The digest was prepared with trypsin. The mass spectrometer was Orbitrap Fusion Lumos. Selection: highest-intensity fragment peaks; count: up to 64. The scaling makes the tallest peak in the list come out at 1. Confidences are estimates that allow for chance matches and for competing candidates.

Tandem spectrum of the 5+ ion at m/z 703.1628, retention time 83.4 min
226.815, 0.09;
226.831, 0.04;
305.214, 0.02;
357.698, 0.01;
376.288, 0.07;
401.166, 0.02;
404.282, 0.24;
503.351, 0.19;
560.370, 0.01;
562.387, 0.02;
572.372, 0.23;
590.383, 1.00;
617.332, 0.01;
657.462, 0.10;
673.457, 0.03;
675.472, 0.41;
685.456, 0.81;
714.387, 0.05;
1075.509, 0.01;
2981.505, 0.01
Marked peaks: 305.214 tag ion | 357.698 y7++ | 376.288 a1 | 401.166 internal-PSTD | 404.282 b1 | 503.351 b2 | 562.387 a3 | 572.372 b3-H2O | 590.383 b3 | 617.332 y6 | 685.456 b4-H2O | 714.387 y7
Candidate: [+304.2071]-VVSLPSTDIFDAQDEEYRESVLPSNVAAR
Reliability: tentative
Observed mass: 3510.778 Da